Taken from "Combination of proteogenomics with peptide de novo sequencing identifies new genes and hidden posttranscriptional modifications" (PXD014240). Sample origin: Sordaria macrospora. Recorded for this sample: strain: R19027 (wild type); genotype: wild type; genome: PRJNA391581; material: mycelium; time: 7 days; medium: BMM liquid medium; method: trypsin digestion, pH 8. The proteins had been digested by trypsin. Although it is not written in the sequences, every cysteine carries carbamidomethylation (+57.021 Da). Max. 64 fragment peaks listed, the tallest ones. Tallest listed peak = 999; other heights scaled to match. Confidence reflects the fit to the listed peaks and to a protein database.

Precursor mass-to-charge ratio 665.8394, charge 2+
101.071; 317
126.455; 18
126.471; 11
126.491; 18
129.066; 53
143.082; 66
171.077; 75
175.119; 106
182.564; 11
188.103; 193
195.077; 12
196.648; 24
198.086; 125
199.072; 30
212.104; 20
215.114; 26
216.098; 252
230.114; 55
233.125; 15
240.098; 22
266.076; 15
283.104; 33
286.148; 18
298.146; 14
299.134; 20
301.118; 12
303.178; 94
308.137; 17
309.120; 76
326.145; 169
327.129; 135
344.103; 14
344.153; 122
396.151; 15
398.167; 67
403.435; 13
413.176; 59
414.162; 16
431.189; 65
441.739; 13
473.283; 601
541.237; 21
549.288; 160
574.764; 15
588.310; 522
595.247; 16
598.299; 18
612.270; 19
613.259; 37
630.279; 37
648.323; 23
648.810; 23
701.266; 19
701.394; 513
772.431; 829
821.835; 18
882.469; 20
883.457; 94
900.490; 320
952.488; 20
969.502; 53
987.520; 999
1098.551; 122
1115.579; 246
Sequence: NTQSQAIDGLQR
Estimated confidence: high, 99%
Competing matches: n/a
Formula: C53H91N19O21 | Explained intensity: 89% | Cleavages seen: 9 of 11 | Species: Sordaria macrospora | Order not fixed by the main ion series: N1-T2, G9-L10
Peak assignments: 101.071 (Q immonium), 175.119 (y1), 188.103 (a2), 198.086 (b2-H2O), 199.072 (b2-NH3), 212.104 (internal TQ-H2O), 216.098 (b2), 230.114 (internal TQ), 286.148 (y2-NH3), 303.178 (y2), 326.145 (b3-H2O), 327.129 (b3-NH3), 344.153 (b3), 413.176 (b4-H2O), 414.162 (b4-NH3), 431.189 (b4), 441.739 (y8-H2O++), 473.283 (y4), 541.237 (b5-H2O), 549.288 (y10-H2O++), 588.310 (y5), 612.270 (b6-H2O), 613.259 (b6-NH3), 630.279 (b6), 701.394 (y6), 772.431 (y7), 883.457 (y8-NH3), 900.490 (y8), 969.502 (y9-H2O), 987.520 (y9), 1098.551 (y10-NH3), 1115.579 (y10)